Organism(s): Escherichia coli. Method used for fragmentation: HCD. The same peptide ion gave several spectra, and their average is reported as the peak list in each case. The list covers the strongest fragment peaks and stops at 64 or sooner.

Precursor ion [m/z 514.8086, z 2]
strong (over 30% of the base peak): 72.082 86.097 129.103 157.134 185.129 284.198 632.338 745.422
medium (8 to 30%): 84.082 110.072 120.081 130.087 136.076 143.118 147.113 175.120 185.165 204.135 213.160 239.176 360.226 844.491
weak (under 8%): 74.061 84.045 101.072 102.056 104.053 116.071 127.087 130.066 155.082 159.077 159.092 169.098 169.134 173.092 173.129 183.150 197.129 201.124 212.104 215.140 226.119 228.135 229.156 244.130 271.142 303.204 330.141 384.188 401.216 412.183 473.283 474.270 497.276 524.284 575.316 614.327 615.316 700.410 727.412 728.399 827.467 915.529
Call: LAVLGTNGVGK
Conf.: 99%
Mods: none | Elemental formula: C45H81N13O14 | Monoisotopic mass: 1027.6026 Da | Share of listed intensity explained: 76% | Species: Escherichia coli
Fragment annotation:
147.113: y1
204.135: y2
303.204: y3
360.226: y4
474.270: y5
575.316: y6
632.338: y7
745.422: y8
844.491: y9
915.529: y10
185.129: b2
284.198: b3
129.103: y1-H2O
130.087: y1-NH3
614.327: y7-H2O
615.316: y7-NH3
727.412: y8-H2O
728.399: y8-NH3
827.467: y9-NH3
157.134: a2
159.077: GT internal
185.165: VL-CO internal
213.160: VL internal
271.142: NGV internal
330.141: GTNG internal
72.082: imm. V
74.061: imm. T
84.082: imm. K-NH3
86.097: imm. L/I